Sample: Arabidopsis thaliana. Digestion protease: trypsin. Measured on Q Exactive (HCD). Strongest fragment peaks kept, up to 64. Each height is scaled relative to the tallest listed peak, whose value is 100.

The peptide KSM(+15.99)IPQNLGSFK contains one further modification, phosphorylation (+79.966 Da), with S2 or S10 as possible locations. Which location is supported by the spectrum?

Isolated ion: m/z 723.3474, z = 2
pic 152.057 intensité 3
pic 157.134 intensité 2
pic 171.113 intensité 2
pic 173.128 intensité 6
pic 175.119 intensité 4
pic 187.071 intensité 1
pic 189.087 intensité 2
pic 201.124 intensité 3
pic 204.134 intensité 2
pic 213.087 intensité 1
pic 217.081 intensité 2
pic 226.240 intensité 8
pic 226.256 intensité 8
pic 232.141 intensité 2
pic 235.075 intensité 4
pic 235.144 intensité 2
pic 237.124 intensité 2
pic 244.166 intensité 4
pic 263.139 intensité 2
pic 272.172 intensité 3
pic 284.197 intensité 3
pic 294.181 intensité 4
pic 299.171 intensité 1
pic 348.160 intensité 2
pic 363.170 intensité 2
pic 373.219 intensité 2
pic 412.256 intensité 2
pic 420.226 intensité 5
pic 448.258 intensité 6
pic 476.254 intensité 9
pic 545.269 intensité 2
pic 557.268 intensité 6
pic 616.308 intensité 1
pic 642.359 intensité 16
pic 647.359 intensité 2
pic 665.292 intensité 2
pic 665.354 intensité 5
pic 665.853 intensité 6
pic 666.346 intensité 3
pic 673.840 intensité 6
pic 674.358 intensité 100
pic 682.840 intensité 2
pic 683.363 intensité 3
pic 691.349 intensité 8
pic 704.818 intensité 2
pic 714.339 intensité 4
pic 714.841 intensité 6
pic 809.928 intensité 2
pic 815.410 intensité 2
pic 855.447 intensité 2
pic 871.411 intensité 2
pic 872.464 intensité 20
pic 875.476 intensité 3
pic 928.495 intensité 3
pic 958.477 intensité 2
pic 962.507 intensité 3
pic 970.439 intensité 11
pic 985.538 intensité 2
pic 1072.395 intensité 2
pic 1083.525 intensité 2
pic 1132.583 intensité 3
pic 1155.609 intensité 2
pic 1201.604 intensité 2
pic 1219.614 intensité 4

With the modification on S10 there is a fit to b4 at 476.254, b8 at 928.495 and y8 at 970.439; with it on S2 there is not. The peptide is KSM(+15.99)IPQNLGS(+79.97)FK, with the modification on S10.

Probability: 0.99
Peak identities: parent-H3PO4^2 (674.358) | y8-H3PO4 (872.464) | y8 (970.439) | b4 (476.254) | parent-CH4SO^2 (691.349) | parent-NH3^2 (714.841) | a4 (448.258) | y4-H3PO4 (420.226) | y11-H3PO4 (1219.614) | parent-H2O^2 (714.339) | y2 (294.181) | int SM(+15.99) (235.075) | y10-H3PO4 (1132.583) | b8 (928.495) | int LG (171.113) | b3 (363.170) | b4-CH4SO (412.256) | b7 (815.410) | int SM(+15.99)I (348.160) | b11-H3PO4 (1201.604) | y9 (1083.525) | b3-CH4SO (299.171)